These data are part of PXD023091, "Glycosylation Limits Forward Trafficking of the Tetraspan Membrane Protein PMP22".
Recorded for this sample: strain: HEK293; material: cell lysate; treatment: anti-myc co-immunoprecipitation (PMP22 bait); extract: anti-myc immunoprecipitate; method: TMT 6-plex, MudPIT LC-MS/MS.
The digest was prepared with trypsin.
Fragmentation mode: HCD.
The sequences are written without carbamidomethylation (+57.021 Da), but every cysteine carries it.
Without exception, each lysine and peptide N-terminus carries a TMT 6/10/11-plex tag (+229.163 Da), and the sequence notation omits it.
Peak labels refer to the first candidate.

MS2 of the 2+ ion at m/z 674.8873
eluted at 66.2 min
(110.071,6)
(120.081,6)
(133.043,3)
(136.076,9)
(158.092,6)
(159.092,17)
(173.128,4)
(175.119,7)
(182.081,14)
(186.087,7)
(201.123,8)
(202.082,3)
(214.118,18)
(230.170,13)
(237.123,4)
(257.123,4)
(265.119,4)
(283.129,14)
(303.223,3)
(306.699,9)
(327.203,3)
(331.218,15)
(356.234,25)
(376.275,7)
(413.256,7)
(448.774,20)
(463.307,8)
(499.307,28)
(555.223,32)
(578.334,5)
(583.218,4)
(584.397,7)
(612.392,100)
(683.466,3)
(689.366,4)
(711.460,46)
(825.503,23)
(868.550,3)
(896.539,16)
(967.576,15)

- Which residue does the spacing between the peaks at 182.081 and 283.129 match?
  The two peaks differ by 101.048; this matches threonine (T), residue mass 101.048.

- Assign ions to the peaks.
  182.081 (y1 +Y); 283.129 (y2 +T); 331.218 (b1 +T); 499.307 (b3 +PA); 612.392 (b4 +L); 711.460 (b5 +V); 825.503 (b6 +N); 896.539 (b7 +A); 967.576 (b8 +A); 265.119 (y2-H2O); 303.223 (a1); 584.397 (a4); 683.466 (a5); 868.550 (a7); 158.092 (int. NA-CO); 173.128 (int. VT-CO); 186.087 (int. NA); 201.123 (int. VT); 214.118 (int. VN); 257.123 (int. NAA); 327.203 (int. LVN); 136.076 (immonium Y); 230.170 (cleaved tag)

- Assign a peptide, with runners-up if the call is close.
  TPALVNAAVTY
Confidence: 0.99

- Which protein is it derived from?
  ATP synthase subunit g 2, mitochondrial (ATP5MGL, Q7Z4Y8), residues 12 to 22; the same sequence is also encoded elsewhere (other genes: 1).

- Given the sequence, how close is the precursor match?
  The mass error is 0.0 ppm, as the calculated m/z is 674.8873.

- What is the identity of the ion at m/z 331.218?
  At m/z 331.218: b1, corresponding to the first residue (T), charge 1+.

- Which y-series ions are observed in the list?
  y1 and y2.